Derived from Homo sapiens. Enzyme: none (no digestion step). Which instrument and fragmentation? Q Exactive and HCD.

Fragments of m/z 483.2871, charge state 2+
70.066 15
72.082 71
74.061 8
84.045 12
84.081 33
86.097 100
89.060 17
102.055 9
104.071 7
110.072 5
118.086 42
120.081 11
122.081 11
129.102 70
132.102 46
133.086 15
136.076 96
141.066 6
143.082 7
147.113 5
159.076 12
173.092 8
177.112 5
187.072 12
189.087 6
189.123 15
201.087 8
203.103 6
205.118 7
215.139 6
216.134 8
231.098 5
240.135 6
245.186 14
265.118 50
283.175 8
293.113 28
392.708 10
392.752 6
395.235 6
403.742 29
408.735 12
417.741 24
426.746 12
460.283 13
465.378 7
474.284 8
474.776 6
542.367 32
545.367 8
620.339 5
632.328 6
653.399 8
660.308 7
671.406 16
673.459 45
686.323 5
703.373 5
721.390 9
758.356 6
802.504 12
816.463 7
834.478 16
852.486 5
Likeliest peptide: YEKKATLI [0.99]
PTMs: none
Calculated monoisotopic mass: 964.5593 Da
Error: +0.3 ppm
Explained intensity: 51%
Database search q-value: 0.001
Residues whose order the peaks leave open: K4-A5
Annotated peaks: 86.097 imm(L/I); 136.076 imm(Y); 265.118 a2; 132.102 y1; 673.459 y6; 84.081 imm(K-NH3); 293.113 b2; 417.741 b7++; 834.478 b7; 245.186 y2; 802.504 y7; 408.735 b7-H2O++; 84.045 imm(E-H2O); 721.390 b6; 102.055 imm(E); 74.061 imm(T); 173.092 AT internal; 474.284 parent-H2O++; 545.367 y5; 816.463 b7-H2O; 392.752 y7-H2O++; 474.776 parent-NH3++; 215.139 TL internal; 620.339 b5; 703.373 b6-H2O